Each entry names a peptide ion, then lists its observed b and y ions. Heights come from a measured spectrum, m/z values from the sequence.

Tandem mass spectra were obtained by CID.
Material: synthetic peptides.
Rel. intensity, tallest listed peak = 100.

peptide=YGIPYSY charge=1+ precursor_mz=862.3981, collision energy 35
269.1132 1 y2
432.1765 1 y3
529.2293 100 y4
594.2922 7 b5
642.3134 5 y5
681.3243 19 b6

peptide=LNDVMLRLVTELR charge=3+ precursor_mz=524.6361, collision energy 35
228.1343 15 b2
259.6503 2 y4²⁺
288.2030 14 y2
343.1612 13 b3
417.2456 5 y3
421.7313 7 b7²⁺
442.2296 7 b4
443.7771 13 y7²⁺
478.2733 6 b8²⁺
500.3191 14 y8²⁺
518.2933 48 y4
565.8394 60 y9²⁺
573.2701 2 b5
578.3314 4 b10²⁺
615.3735 26 y10²⁺
617.3617 10 y5
642.8527 2 b11²⁺
672.8870 100 y11²⁺
686.3542 1 b6
730.4457 79 y6
842.4553 2 b7
955.5394 4 b8

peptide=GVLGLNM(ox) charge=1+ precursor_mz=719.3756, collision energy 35
270.1812 1 b3
280.0962 37 y2
327.2027 5 b4
393.1802 8 y3
440.2867 19 b5
450.2017 42 y4
554.3297 33 b6
563.2858 100 y5
662.3542 3 y6

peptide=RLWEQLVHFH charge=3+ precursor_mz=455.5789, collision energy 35
152.0762 1 y2²⁺
156.0768 8 y1
220.6057 14 y3²⁺
228.6395 7 b3²⁺
270.1924 51 b2
293.1608 7 b4²⁺
303.1452 28 y2
326.6819 18 y5²⁺
357.1901 31 b5²⁺
390.7112 23 y6²⁺
413.7321 19 b6²⁺
440.2041 98 y3
455.2325 2 y7²⁺
463.2664 2 b7²⁺
531.7958 30 b8²⁺
539.2725 100 y4
548.2722 2 y8²⁺
585.3143 53 b4
604.8142 4 y9²⁺
605.3300 17 b9²⁺
652.3566 53 y5
713.3729 75 b5
780.4152 6 y6
826.4570 31 b6
925.5254 7 b7

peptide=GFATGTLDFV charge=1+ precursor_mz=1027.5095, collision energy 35
434.2034 1 b5
493.2657 1 y4
535.2511 4 b6
594.3134 4 y5
648.3351 11 b7
651.3348 7 y6
752.3825 30 y7
763.3621 38 b8
823.4196 20 y8
910.4305 100 b9

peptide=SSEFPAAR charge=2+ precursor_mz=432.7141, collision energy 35
175.0713 18 b2
207.6266 8 y4²⁺
246.1561 2 y2
304.1139 20 b3
317.1932 4 y3
345.6821 14 y6²⁺
389.1981 5 y7²⁺
414.2459 100 y4
451.1823 35 b4
548.2351 1 b5
561.3143 55 y5
690.3093 40 b7

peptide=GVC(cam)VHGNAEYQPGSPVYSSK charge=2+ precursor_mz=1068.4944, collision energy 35
321.1768 2 y3
484.2402 8 y4
525.2667 5 y10²⁺
553.2551 7 b5
583.3086 2 y5
610.2766 4 b6
680.3614 26 y6
724.3195 5 b7
767.3934 5 y7
795.3566 7 b8
824.4149 4 y8
860.8999 16 y16²⁺
908.4096 2 b17²⁺
910.4341 4 y17²⁺
921.4677 100 y9
924.3992 16 b9
951.9256 1 b18²⁺
990.4495 12 y18²⁺
995.4416 2 b19²⁺
1049.5262 8 y10
1087.4625 15 b10
1212.5895 14 y11
1215.5211 79 b11
1312.5739 1 b12
1341.6321 9 y12
1369.5953 4 b13
1412.6692 7 y13
1456.6274 14 b14
1526.7122 5 y14
1583.7336 18 y15
1652.7485 6 b16
1720.7925 6 y16
1815.8119 3 b17

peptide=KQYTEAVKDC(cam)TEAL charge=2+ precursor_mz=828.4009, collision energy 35
257.1608 4 b2
332.1816 1 y3
410.7136 2 b7²⁺
420.2242 10 b3
433.2293 2 y4
468.2288 6 y8²⁺
474.7611 2 b8²⁺
503.7473 9 y9²⁺
521.2719 10 b4
532.2745 3 b9²⁺
568.2686 2 y10²⁺
593.2599 13 y5
612.2899 4 b10²⁺
618.7925 1 y11²⁺
650.3144 30 b5
662.8137 5 b11²⁺
700.3241 4 y12²⁺
708.2869 13 y6
721.3515 29 b6
727.3350 47 b12²⁺
762.8536 100 b13²⁺
764.3534 20 y13²⁺
820.4199 67 b7
836.3818 58 y7
935.4503 34 y8
948.5149 31 b8
1006.4874 41 y9
1063.5419 29 b9
1135.5299 19 y10
1223.5725 9 b10
1236.5776 25 y11
1324.6201 6 b11
1399.6410 39 y12
1453.6627 2 b12
1527.6996 9 y13

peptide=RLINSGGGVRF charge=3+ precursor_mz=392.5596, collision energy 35
166.0863 29 y1
211.1315 5 y3²⁺
239.6423 20 y4²⁺
249.1634 5 b4²⁺
268.1530 43 y5²⁺
270.1924 4 b2
292.6794 14 b5²⁺
296.6637 30 y6²⁺
321.1901 36 b6²⁺
322.1874 57 y2
340.1797 36 y7²⁺
349.7008 25 b7²⁺
378.2116 30 b8²⁺
383.2765 45 b3
421.2558 36 y3
427.7458 27 b9²⁺
478.2773 48 y4
497.3195 50 b4
505.7963 34 b10²⁺
535.2987 100 y5
584.3515 18 b5
592.3202 16 y6
641.3729 12 b6
679.3522 4 y7
698.3944 4 b7
755.4158 2 b8

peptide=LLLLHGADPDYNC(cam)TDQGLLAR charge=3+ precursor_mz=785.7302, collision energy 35
246.1561 16 y2
329.2057 4 y6²⁺
340.2595 3 b3
359.2401 46 y3
386.7192 1 y7²⁺
437.2431 6 y8²⁺
472.3242 15 y4
517.2584 18 y9²⁺
523.2875 7 b10²⁺
529.3456 63 y5
574.2798 35 y10²⁺
590.4025 13 b5
604.8192 34 b11²⁺
647.4239 6 b6
655.8115 18 y11²⁺
657.4042 31 y6
661.8406 47 b12²⁺
713.3250 3 y12²⁺
718.4610 24 b7
741.8559 96 b13²⁺
761.8514 90 y13²⁺
772.4312 71 y7
819.3649 21 y14²⁺
833.4880 78 b8
849.8932 26 b15²⁺
873.4789 76 y8
883.3941 6 y16²⁺
913.9225 53 b16²⁺
942.4332 29 b17²⁺
951.9236 6 y17²⁺
998.9753 100 b18²⁺
1008.4656 6 y18²⁺
1033.5095 38 y9
1045.5676 35 b10
1055.5173 69 b19²⁺
1065.0077 12 y19²⁺
1091.0359 41 b20²⁺
1147.5525 25 y10
1208.6310 31 b11
1310.6157 3 y11
1322.6740 18 b12
1482.7046 4 b13

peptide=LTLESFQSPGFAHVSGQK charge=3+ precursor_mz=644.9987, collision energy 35
215.1390 5 b2
328.2231 2 b3
419.2249 2 y4
457.2657 7 b4
465.7432 1 y9²⁺
514.2696 13 y10²⁺
518.2933 2 y5
544.2977 3 b5
557.7856 26 y11²⁺
621.8149 9 y12²⁺
655.3522 3 y6
691.3661 3 b6
695.3491 13 y13²⁺
708.3513 1 b13²⁺
726.3893 2 y7
738.8651 67 y14²⁺
801.4016 3 b15²⁺
803.3864 50 y15²⁺
819.4247 4 b7
859.9285 100 y16²⁺
893.9416 1 b17²⁺
906.4567 2 b8
910.4523 12 y17²⁺
1027.5320 3 y10
1114.5640 2 y11